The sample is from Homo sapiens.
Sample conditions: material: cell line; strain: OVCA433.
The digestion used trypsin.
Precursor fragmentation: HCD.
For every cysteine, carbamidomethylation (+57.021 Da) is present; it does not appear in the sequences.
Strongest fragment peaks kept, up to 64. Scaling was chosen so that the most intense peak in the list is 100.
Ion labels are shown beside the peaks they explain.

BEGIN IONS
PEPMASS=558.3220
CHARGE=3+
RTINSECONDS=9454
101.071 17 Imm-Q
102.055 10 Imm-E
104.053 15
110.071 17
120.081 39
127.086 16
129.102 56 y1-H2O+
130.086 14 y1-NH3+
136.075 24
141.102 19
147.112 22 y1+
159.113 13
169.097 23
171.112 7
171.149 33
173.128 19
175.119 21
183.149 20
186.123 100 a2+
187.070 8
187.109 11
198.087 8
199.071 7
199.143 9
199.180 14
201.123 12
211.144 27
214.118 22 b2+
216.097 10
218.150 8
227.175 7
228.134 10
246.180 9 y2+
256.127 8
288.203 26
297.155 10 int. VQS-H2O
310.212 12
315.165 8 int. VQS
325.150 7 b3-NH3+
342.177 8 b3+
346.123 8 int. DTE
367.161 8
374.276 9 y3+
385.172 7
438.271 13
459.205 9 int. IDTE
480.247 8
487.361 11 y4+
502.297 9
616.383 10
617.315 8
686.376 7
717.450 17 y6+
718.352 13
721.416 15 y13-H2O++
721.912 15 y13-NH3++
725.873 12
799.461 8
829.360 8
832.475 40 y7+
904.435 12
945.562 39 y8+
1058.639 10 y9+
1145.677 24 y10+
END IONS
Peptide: NVQSVSIIDTELKVK [confident]
Mods: none
Calculated monoisotopic mass: 1671.9407 Da
Error: +2.1 ppm
Bond coverage: 11 of 14
Species: Homo sapiens
Observed mass: 1671.944 Da